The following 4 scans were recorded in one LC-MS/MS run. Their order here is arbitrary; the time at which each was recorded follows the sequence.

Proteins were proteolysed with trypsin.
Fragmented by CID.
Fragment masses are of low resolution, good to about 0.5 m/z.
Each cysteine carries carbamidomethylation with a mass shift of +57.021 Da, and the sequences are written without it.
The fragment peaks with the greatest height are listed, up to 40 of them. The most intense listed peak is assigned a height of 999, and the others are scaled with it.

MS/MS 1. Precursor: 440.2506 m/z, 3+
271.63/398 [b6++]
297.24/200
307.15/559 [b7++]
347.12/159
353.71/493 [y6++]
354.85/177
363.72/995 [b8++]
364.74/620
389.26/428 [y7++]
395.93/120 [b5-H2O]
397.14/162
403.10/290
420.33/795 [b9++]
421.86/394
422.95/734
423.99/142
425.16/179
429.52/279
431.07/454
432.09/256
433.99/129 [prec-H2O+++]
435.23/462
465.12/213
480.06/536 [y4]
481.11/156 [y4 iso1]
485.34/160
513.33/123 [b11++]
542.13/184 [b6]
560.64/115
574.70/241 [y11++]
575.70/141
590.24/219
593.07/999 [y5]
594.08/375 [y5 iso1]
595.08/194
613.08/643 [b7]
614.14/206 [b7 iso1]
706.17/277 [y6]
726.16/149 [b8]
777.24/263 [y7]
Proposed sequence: VAATAQALLDAFK
Chance of being right: 99%
tR = 68.9 min

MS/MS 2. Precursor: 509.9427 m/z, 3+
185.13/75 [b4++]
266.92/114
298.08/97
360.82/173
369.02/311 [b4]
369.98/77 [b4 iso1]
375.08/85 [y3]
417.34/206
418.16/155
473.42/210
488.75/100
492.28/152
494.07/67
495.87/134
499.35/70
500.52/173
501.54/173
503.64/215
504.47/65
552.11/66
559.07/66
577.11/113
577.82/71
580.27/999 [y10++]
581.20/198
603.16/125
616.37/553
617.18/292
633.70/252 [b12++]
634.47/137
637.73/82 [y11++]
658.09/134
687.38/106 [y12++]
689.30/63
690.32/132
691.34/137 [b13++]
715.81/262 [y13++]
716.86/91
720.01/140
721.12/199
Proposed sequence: PGVDIRPVGFDIDK
Chance of being right: 99%
tR = 52.0 min

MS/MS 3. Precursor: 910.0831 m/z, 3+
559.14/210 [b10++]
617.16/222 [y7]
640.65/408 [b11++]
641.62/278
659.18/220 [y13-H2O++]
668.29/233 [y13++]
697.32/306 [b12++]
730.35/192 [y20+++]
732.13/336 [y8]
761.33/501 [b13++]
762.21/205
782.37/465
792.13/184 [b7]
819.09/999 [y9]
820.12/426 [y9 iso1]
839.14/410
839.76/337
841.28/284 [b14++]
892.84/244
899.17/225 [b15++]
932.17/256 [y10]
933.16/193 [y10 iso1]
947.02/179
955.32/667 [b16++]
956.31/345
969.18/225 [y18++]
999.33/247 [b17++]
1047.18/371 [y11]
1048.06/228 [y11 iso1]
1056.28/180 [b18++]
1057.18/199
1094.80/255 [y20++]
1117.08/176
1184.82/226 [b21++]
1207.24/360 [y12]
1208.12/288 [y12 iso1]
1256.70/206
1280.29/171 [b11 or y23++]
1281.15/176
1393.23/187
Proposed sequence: PAWNADHPVEYIQCDISDAADAAAK
Chance of being right: 99%
tR = 66.0 min

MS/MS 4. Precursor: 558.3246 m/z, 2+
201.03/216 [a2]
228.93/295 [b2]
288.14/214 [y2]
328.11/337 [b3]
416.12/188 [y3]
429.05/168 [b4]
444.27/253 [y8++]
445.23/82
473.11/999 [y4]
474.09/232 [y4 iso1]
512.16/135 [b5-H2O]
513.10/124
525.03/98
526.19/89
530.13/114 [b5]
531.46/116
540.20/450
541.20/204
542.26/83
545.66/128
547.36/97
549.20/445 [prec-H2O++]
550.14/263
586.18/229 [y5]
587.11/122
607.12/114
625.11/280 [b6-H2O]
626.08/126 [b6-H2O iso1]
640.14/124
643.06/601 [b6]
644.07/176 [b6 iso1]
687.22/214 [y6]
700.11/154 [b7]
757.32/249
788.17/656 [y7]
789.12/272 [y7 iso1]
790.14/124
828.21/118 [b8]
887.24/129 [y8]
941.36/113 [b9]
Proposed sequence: DLVTTLGQLR
Chance of being right: 99%
tR = 63.2 min